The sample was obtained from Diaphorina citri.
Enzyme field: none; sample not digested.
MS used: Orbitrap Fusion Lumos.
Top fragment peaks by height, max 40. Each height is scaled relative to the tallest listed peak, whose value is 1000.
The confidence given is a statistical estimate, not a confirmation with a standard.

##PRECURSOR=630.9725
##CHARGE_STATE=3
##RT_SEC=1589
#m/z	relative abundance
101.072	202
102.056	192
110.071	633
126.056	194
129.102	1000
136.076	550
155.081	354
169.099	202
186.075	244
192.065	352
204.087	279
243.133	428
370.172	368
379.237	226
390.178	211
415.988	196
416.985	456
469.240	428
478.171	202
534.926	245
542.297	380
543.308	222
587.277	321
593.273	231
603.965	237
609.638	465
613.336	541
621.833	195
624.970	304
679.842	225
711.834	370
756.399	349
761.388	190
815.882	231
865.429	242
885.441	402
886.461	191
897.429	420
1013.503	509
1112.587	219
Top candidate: PGSQVYM[Oxidation]VQETRTHEI
ID confidence: very high
Also possible: none close
Modified residues: oxidation on M7
Precursor error: +0.8 ppm
Matched intensity: 51%
Cleavages seen: 8 of 15
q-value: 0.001
Protein: Paramyosin, long form (LOC103508718, A0A3Q0IRX6)
Protein positions: 1334-1349
Taxon: Diaphorina citri
Stretches of unproven order: S3-Q4, Y6-V8, T11-H14, E15-I16
Peak annotations: {"101.072": "imm Q", "102.056": "imm E", "110.071": "imm H", "136.076": "imm Y", "155.081": "b2", "243.133": "y2-H2O", "370.172": "b4", "469.240": "b5", "609.638": "prec-CH4SO+++", "624.970": "prec-H2O+++", "679.842": "y11-CH4SO++", "711.834": "y11++", "756.399": "y6", "815.882": "b14++", "865.429": "y15-CH4SO++", "885.441": "y7", "897.429": "y15++", "1013.503": "y8"}